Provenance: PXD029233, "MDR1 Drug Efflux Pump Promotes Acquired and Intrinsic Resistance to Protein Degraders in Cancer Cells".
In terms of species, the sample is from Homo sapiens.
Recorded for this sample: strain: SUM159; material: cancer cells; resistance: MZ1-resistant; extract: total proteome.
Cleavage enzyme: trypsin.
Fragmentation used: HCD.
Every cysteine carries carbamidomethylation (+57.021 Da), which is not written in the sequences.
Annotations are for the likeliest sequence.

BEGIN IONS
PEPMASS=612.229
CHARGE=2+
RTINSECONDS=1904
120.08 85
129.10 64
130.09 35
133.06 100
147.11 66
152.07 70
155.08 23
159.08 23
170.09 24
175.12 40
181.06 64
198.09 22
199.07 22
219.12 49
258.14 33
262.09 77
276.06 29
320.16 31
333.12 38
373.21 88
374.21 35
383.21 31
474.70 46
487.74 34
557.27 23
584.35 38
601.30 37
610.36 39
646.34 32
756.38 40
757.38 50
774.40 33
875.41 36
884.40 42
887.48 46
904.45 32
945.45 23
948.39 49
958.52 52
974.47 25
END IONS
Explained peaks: y1 = 147.11, y7 = 948.39, y7 2+ = 474.70, b2 = 276.06, y1-H2O = 129.10, y1-NH3 = 130.09, y7-CH4SO = 884.40
Top candidate: DCPYM[Oxidation]CAYK (good)
Chemical formula: C51H74N12O17S3 | Calculated monoisotopic mass: 1222.4457 Da | Intensity explained: 19% | Cleavages seen: 2 of 8 | Protein match: Phosphatidylinositol transfer protein alpha isoform (PITPNA, Q00169) | Protein positions: 186-194 | Order not fixed by the main ion series: D1-C2, P3-Y8